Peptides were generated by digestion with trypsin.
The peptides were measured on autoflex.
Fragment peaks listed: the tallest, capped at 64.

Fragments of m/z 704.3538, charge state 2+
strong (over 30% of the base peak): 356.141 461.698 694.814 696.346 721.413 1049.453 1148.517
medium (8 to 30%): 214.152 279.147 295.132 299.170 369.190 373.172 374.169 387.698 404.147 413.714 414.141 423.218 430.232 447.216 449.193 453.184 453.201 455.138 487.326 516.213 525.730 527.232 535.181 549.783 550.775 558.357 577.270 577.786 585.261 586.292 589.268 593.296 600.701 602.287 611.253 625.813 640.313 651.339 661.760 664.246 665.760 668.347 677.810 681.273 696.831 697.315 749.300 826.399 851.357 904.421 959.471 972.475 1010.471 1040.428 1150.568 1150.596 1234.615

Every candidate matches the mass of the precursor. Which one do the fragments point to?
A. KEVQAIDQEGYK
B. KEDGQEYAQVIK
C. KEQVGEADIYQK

The answer is B. The number of matched b and y ions is 3 for A, 8 for B and 3 for C.

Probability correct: 99%
Ions assigned: 356.14 is b3-NH3, 373.17 is b3, 487.33 is y4, 558.36 is y5, 640.31 is y11^2, 721.41 is y6, 1049.45 is b9, 1148.52 is b10, 1150.57 is y10